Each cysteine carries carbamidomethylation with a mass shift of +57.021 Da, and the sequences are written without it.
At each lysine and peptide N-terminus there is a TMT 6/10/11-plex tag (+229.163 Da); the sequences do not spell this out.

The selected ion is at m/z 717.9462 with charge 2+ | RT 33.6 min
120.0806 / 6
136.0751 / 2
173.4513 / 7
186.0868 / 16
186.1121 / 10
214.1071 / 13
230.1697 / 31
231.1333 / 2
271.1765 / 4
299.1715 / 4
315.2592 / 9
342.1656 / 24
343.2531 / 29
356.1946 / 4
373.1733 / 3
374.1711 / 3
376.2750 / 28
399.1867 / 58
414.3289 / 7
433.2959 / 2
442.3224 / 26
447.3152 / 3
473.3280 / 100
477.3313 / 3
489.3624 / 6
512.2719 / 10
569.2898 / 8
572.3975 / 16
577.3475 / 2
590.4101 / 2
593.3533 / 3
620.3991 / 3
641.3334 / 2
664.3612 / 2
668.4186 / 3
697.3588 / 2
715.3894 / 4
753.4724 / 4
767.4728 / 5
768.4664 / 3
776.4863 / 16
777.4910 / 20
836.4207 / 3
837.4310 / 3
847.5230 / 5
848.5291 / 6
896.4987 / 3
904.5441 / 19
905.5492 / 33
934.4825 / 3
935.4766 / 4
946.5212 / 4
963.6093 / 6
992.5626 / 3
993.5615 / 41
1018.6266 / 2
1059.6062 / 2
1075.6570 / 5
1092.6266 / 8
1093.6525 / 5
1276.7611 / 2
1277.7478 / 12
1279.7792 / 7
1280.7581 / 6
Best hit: LVPEFMLK - 0.99
Molecular formula: C63[13C]8H117N11[15N]2O15S | Calculated mass: 1433.8722 Da | Cleavages seen: 7 of 7 | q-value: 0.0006 | Order not shown by the fragments: none
Peak labels: 993.5615 -> y6, 230.1697 -> cleaved tag, 343.2531 -> b1, 376.2750 -> y1, 442.3224 -> b2, 315.2592 -> a1, 1092.6266 -> y7, 414.3289 -> a2, 489.3624 -> y2, 120.0806 -> imm F, 767.4728 -> y4, 946.5212 -> b6, 620.3991 -> y3, 896.4987 -> y5, 374.1711 -> int. PEF, 668.4186 -> b4, 1059.6062 -> b7

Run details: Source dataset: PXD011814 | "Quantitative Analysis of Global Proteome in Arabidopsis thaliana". The sample was taken from Arabidopsis thaliana. Sample details: material: seedling. The protease used was trypsin. Peptides were fragmented with HCD and the spectra were recorded on Q Exactive.